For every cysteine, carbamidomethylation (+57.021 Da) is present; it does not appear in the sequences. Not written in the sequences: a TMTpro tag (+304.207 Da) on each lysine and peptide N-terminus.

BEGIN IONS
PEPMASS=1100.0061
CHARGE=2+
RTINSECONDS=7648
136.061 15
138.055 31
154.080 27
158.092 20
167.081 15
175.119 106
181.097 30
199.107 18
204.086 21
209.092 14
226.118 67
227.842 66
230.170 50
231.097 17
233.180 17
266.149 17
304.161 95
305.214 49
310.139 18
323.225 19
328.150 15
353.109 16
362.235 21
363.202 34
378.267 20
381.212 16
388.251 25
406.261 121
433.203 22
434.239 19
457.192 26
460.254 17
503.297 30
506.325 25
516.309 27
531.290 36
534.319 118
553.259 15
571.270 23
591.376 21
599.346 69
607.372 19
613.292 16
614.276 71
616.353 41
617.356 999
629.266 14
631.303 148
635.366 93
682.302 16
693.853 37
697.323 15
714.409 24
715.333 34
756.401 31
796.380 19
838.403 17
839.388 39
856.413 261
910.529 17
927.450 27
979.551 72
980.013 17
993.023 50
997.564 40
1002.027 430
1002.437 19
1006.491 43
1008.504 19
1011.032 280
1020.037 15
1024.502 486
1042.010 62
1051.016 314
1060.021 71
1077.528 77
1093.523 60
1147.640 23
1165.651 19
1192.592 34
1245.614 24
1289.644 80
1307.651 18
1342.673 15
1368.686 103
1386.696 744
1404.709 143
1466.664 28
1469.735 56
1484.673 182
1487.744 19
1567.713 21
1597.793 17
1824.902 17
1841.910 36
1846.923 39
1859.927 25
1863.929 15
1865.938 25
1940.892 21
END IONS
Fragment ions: 617.356 is b3-H3PO4 | 1386.696 is y13-H3PO4 | 1024.502 is y9 | 1051.016 is parent-H3PO4++ | 856.413 is y7 | 1484.673 is y13 | 631.303 is y5 | 406.261 is b1 | 534.319 is b2 | 175.119 is y1 | 304.161 is y2 | 1289.644 is y12-H3PO4 | 1077.528 is b7-H3PO4 | 614.276 is y5-NH3 | 226.118 is int. PQ | 1093.523 is y10-H3PO4 | 305.214 is tag ion | 1006.491 is y9-H2O | 839.388 is y7-NH3 | 693.853 is y13-H3PO4++ | 1192.592 is y11-H3PO4 | 715.333 is b3 | 181.097 is int. PT-H2O | 1466.664 is y13-H2O | 516.309 is b2-H2O | 927.450 is y8 | 457.192 is int. PTEE | 506.325 is a2 | 1245.614 is b9-H3PO4 | 714.409 is b4-H3PO4 | 433.203 is y3 | 1567.713 is y14-H3PO4 | 378.267 is a1 | 158.092 is y1-NH3 | 1008.504 is b6 | 199.107 is int. PT | 310.139 is int. PTE-H2O | 910.529 is b6-H3PO4 | 838.403 is y7-H2O | 266.149 is int. PAP | 231.097 is int. TE | 613.292 is y5-H2O | 682.302 is int. PQPTEE | 553.259 is int. PQPTE | 328.150 is int. PTE | 697.323 is b3-H2O | 1342.673 is b10-H3PO4 | 629.266 is int. PPVS[Phospho]PA
Interpretation: TQT[Phospho]PPVS[Phospho]PAPQPTEER
Posterior probability: 0.99
Modified residues: phosphorylation on T3 and phosphorylation on S7; Chemical formula: C82[13C]7H146N22[15N]2O36P2; Monoisotopic mass: 2197.9982 Da; Mass error: -0.3 ppm; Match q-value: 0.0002; Measured neutral mass: 2197.998 Da; Order not fixed by the main ion series: P4-V6, P10-Q11, P12-T13

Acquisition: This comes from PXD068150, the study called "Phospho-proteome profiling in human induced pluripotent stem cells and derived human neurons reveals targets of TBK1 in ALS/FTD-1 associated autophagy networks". Sample: Homo sapiens. Experimental condition: method: TMTpro 18-plex, Orbitrap HCD MS2. Peptides were generated by digestion with trypsin. The method of fragmentation was HCD.